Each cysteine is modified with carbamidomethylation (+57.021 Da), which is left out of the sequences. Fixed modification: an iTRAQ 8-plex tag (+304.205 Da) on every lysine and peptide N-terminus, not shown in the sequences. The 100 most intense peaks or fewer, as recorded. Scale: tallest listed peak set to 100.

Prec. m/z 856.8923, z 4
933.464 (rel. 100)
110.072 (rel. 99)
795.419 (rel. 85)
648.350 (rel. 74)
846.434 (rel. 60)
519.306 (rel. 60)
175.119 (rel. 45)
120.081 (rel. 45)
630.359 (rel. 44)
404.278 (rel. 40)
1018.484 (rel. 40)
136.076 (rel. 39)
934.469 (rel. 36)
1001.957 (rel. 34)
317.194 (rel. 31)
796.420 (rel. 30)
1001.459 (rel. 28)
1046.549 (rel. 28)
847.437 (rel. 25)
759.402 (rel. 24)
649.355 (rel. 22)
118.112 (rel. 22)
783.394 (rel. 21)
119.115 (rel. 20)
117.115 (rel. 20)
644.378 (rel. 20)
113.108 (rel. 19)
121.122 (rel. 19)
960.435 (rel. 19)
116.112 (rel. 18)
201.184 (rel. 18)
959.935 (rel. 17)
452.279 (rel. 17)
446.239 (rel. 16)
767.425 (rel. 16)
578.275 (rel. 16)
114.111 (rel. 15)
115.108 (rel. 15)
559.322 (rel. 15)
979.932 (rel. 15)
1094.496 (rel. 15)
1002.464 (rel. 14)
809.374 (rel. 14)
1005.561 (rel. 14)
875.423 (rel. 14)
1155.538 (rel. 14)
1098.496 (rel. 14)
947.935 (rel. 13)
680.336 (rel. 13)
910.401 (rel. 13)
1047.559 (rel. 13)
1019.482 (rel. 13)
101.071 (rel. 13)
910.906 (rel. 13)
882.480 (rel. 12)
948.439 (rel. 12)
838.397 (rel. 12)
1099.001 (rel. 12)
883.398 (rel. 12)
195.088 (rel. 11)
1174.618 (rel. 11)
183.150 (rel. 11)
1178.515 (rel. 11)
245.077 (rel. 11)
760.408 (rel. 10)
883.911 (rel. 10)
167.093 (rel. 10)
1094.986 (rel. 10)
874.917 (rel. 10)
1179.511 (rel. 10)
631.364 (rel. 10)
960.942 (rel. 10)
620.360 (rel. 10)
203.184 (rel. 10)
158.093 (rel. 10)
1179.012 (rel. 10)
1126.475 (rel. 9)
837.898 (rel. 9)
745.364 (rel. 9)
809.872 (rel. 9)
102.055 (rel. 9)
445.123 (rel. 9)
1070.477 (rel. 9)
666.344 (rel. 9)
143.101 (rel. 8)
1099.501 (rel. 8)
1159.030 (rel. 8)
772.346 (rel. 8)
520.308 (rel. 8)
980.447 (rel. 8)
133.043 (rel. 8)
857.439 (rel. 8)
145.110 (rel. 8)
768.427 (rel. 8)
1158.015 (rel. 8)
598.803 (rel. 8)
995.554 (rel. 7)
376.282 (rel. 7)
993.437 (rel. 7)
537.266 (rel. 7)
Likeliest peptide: VDEFPLCGHM[+15.9949]VSDEYEQLSSEALEAAR plus a sodium ion in place of a proton (+21.982 Da), site not determined (highly likely)
Annotated peaks: 101.07 = immonium Q; 102.06 = immonium E; 110.07 = immonium H; 113.11 = reporter; 114.11 = reporter; 115.11 = reporter; 116.11 = reporter; 117.12 = reporter; 118.11 = reporter; 119.12 = reporter; 121.12 = reporter; 133.04 = immonium C(cam); 136.08 = immonium Y; 158.09 = y1-NH3; 167.09 = GH-CO internal; 175.12 = y1; 195.09 = GH internal; 245.08 = DE internal; 317.19 = y3; 376.28 = a1; 404.28 = b1; 446.24 = y4; 519.31 = b2; 520.31 = b2 M+1; 559.32 = y5; 620.36 = a3; 630.36 = y6; 631.36 = y6 M+1; 648.35 = b3; 649.36 = b3 M+1; 680.34 = b9^2; 759.40 = y7; 760.41 = y7 M+1; 767.43 = a4; 768.43 = a4 M+1; 795.42 = b4; 796.42 = b4 M+1; 809.37 = y14^2; 809.87 = y14^2 M+1; 837.90 = b12-H2O^2; 838.40 = b12-H2O^2 M+1; 846.43 = y8; 847.44 = y8 M+1; 910.40 = y16^2; 910.91 = y16^2 M+1; 933.46 = y9; 934.47 = y9 M+1; 959.94 = y17^2; 960.44 = y17^2 M+1; 960.94 = y17^2 M+2; 979.93 = b14^2; 980.45 = b14^2 M+1; 1005.56 = b6; 1046.55 = y10; 1047.56 = y10 M+1; 1174.62 = y11

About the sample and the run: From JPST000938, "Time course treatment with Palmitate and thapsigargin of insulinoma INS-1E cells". The analysed material came from Rattus rattus. Sample conditions: material: INS-1E insulinoma cells; strain: INS-1E. The protein sample was treated with trypsin for digestion. MS2 spectra: HCD, acquired on LTQ Orbitrap Velos.